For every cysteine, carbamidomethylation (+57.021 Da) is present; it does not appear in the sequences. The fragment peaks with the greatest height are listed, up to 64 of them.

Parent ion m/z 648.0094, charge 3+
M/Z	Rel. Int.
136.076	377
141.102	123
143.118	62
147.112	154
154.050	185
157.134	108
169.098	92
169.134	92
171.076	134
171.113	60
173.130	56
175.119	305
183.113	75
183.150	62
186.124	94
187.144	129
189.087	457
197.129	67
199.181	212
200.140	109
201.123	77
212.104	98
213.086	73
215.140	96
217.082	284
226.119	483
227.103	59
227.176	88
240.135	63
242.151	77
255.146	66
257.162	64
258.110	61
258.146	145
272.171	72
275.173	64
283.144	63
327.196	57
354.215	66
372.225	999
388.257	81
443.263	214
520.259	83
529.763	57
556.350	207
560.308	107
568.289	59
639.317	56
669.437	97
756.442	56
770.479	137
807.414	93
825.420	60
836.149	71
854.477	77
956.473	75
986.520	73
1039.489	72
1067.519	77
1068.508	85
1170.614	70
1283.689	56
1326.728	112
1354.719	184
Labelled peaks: 147.112 = y1 | 275.173 = y2 | 372.225 = y3 | 443.263 = y4 | 556.350 = y5 | 669.437 = y6 | 770.479 = y7 | 217.082 = b2 | 257.162 = y2-18 | 258.146 = y2-17 | 354.215 = y3-18 | 854.477 = y16-18^2 | 825.420 = b16-18^2 | 189.087 = a2 | 283.144 = int PAN | 568.289 = int PANRE
Peptide call: SEPANREIGSMTILAPQK
Match probability: 0.90
Modifications: none | Chemical formula: C82H140N24O28S | Calculated monoisotopic mass: 1940.9990 Da | Precursor mass error: +3.8 ppm | Bond coverage: 8 of 17 | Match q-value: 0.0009 | Protein's organism: Nitrospira moscoviensis | Order not shown by the fragments: S1-E2, P3-M11

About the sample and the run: The sample was prepared from Nitrospira moscoviensis. Recorded for this sample: strain: M-1; genome: NZ_CP011801.1; material: cells; medium: NOB mineral salts medium with nitrite; setting: membrane bioreactor, steady state; extract: membrane protein fraction (DDM solubilised). Digestion: trypsin. MS used: Q Exactive.